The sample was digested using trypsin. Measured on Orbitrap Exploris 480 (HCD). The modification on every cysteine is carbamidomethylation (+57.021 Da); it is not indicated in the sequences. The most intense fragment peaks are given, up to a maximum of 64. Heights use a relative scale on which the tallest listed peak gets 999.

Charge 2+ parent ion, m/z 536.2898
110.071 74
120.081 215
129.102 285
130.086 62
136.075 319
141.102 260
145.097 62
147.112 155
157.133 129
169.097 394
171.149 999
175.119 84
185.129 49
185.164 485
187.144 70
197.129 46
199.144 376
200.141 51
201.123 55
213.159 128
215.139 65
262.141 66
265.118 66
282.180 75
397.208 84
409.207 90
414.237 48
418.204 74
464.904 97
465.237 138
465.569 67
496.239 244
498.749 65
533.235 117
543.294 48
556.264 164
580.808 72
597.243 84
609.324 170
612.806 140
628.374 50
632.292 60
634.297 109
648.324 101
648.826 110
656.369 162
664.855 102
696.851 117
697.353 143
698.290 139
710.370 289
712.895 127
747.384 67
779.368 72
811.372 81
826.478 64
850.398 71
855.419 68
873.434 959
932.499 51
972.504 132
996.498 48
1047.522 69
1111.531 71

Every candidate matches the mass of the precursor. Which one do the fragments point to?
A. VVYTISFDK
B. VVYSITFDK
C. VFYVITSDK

A; VVYTISFDK.

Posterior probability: 99%
Peak assignments: y1 at 147.112, y2 at 262.141, y3 at 409.207, y4 at 496.239, y5 at 609.324, y6 at 710.370, y7 at 873.434, y8 at 972.504, b2 at 199.144, y1-H2O at 129.102, y1-NH3 at 130.086, y7-H2O at 855.419, a2 at 171.149, internal TI-CO at 187.144, internal TI-H2O at 197.129, internal IS at 201.123, internal TI at 215.139, internal YT at 265.118, internal YTIS at 465.237, immonium F at 120.081, immonium Y at 136.075